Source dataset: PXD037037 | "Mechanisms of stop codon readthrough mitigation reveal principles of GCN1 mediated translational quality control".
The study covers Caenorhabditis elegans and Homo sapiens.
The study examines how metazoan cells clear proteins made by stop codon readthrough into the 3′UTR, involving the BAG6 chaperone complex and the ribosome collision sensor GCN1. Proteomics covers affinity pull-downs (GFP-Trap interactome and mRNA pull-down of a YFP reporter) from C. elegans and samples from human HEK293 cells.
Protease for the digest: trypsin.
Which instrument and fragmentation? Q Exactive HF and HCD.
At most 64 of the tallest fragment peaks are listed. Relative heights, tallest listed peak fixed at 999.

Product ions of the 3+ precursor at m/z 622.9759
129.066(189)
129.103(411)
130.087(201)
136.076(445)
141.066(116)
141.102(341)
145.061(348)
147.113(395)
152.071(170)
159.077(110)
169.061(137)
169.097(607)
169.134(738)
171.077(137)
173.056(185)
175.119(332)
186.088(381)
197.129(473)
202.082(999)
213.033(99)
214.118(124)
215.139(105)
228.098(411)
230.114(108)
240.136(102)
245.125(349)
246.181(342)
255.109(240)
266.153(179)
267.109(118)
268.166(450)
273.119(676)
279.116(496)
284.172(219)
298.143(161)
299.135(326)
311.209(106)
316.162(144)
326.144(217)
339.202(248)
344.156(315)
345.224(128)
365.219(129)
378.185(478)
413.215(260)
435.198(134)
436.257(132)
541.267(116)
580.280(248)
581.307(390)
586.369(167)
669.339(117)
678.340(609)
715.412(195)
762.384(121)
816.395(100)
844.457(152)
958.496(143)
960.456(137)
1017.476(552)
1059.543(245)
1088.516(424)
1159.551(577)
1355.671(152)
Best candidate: SGGAAPAPVAAGGSFQQHEK - 99%
Modifications: none
Elemental formula: C80H123N25O27
Calculated mass: 1865.9020 Da
Matched intensity: 50%
Bonds covered: 12 of 19
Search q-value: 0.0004
Organism: Caenorhabditis elegans
Measured neutral mass: 1865.906 Da
Specificity: one end was not made by the enzyme
Matched peaks:
129.066(189) unknown
129.103(411) y(1)-H2O
130.087(201) y(1)-NH3
136.076(445) unknown
141.066(116) unknown
141.102(341) unknown
145.061(348) b(2)
147.113(395) y(1)
152.071(170) unknown
159.077(110) unknown
169.061(137) unknown
169.097(607) unknown
169.134(738) unknown
171.077(137) unknown
173.056(185) unknown
175.119(332) unknown
186.088(381) GGA internal
197.129(473) unknown
202.082(999) b(3)
213.033(99) unknown
214.118(124) unknown
215.139(105) unknown
228.098(411) unknown
230.114(108) unknown
240.136(102) AAP internal
245.125(349) a(4)
246.181(342) unknown
255.109(240) b(4)-H2O
266.153(179) unknown
267.109(118) unknown
268.166(450) APV internal
273.119(676) b(4)
279.116(496) unknown
284.172(219) unknown
298.143(161) unknown
299.135(326) unknown
311.209(106) unknown
316.162(144) a(5)
326.144(217) b(5)-H2O
339.202(248) APVA internal
344.156(315) b(5)
345.224(128) unknown
365.219(129) PAPV internal
378.185(478) unknown
413.215(260) y(3)
435.198(134) unknown
436.257(132) PAPVA internal
541.267(116) unknown
580.280(248) y(11)²⁺
581.307(390) unknown
586.369(167) unknown
669.339(117) unknown
678.340(609) y(13)²⁺
715.412(195) unknown
762.384(121) y(15)²⁺
816.395(100) y(6)
844.457(152) unknown
958.496(143) unknown
960.456(137) y(8)
1017.476(552) y(9)
1059.543(245) unknown
1088.516(424) y(10)
1159.551(577) y(11)
1355.671(152) y(13)